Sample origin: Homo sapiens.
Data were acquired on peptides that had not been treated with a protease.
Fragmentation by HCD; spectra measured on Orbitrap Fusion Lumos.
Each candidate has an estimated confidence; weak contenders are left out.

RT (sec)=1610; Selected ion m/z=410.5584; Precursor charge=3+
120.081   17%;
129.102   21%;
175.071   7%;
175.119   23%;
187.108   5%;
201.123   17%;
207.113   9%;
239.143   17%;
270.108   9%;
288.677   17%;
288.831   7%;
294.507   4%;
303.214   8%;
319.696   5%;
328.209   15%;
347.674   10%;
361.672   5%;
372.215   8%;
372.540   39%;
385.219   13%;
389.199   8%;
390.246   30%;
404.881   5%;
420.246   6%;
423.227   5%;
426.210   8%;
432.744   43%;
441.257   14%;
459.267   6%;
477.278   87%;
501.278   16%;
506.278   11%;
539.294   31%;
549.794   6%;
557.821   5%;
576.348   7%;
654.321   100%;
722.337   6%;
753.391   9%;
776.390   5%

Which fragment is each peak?
y1 +R = 175.12, y2 +K = 303.21, y3 +S = 390.25, y4 +S = 477.28, y4^2+ = 239.14, y5 +V = 576.35, y5^2+ = 288.68, y8^2+ +PGD = 423.23, y9^2+ +R = 501.28, y10^2+ +L = 557.82, y10^3+ = 372.22, b3 +DLR = 385.22, b5 +PG = 539.29, b6 +D = 654.32, b7 +V = 753.39, y4-H2O = 459.27, a2 = 201.12, parent-NH3^3+ = 404.88, int SS = 175.07, int VS = 187.11, int PGD = 270.11, int RPGD = 426.21

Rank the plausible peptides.
DLRPGDVSSKR (secure, 99%)